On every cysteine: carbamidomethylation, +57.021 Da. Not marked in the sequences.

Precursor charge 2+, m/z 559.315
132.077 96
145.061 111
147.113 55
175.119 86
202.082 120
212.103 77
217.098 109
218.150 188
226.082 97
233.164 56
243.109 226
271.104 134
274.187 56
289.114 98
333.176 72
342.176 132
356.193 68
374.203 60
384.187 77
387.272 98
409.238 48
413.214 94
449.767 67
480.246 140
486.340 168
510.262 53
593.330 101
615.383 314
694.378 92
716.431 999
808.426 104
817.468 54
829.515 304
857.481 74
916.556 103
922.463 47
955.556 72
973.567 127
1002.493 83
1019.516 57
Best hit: SGGSLTEVLVR
Estimated confidence: 99%
Other candidates: nothing close
PTMs: none | Theoretical neutral mass: 1116.6139 Da | Bond coverage: 9 of 10 | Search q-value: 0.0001 | Measured neutral mass: 1116.615 Da | Order not fixed by the main ion series: S1-G2
Fragment annotation: 716.431 = y6; 615.383 = y5; 829.515 = y7; 486.340 = y4; 271.104 = b4-H2O; 973.567 = y9; 202.082 = b3; 145.061 = b2; 387.272 = y3; 289.114 = b4; 175.119 = y1; 384.187 = b5-H2O; 955.556 = y9-H2O; 449.767 = y8-H2O(2+); 274.187 = y2

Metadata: Species in the dataset: Spodoptera frugiperda and Trichoplusia ni. Recorded for this sample: strain: High Five; material: cells; extract: tryptic peptides, high pH reversed-phase prefractionated; method: MaxQuant Andromeda peak list, HCD FTMS. Digestion of the proteins employed trypsin. Charge deconvolution was applied to those fragments whose charge was readable.